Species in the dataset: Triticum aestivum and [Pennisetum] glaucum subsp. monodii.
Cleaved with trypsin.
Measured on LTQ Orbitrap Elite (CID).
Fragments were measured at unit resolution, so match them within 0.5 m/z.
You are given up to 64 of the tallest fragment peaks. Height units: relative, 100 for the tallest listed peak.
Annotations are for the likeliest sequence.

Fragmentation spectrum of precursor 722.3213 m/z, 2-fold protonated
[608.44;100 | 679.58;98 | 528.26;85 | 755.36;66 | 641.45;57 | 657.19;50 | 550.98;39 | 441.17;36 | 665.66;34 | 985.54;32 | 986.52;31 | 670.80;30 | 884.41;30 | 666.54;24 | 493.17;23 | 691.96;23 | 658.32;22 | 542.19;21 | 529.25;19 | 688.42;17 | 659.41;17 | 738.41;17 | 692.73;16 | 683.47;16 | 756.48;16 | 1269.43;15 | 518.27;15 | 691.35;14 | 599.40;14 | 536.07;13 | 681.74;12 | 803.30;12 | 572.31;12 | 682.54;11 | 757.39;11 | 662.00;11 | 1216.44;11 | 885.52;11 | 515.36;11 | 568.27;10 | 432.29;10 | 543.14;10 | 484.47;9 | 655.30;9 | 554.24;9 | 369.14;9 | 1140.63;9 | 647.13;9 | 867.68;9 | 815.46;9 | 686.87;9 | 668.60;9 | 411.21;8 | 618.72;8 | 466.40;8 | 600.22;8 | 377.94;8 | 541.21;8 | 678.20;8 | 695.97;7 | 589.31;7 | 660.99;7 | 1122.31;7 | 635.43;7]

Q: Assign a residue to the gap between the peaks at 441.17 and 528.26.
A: The gap equals 87.09 and corresponds to serine (S), which has a residue mass of 87.03.

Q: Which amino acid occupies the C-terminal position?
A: R, that is, arginine.

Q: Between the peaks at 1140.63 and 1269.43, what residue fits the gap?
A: The gap amounts to 128.80; the matching residue is glutamate (E) at residue mass 129.04.

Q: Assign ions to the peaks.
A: y(3) +HER 441.17 | y(4) +S 528.26 | y(5) +L 641.45 | y(6) +N 755.36 | y(7) +E 884.41 | y(8) +T 985.54 | y(9)++ +D 550.98 | y(10)++ +D 608.44 | y(11)++ +D 665.66 | b(7) 803.30 | b(10) +LSH 1140.63 | b(11) +E 1269.43 | b(11)++ 635.43 | b(5)-H2O 542.19 | y(4) 13C 529.25 | b(5)-H2O 13C 543.14 | y(6) 13C 756.48 | y(7) 13C 885.52

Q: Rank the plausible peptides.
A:
* LDDDTENLSHER | 0.99

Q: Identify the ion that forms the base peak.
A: m/z 608.44 = y(10)++; the last 10 residues (DDTENLSHER), charge 2+.

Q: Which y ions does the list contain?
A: y3, y4, y5, y6, y7, y8, y9, y10 and y11.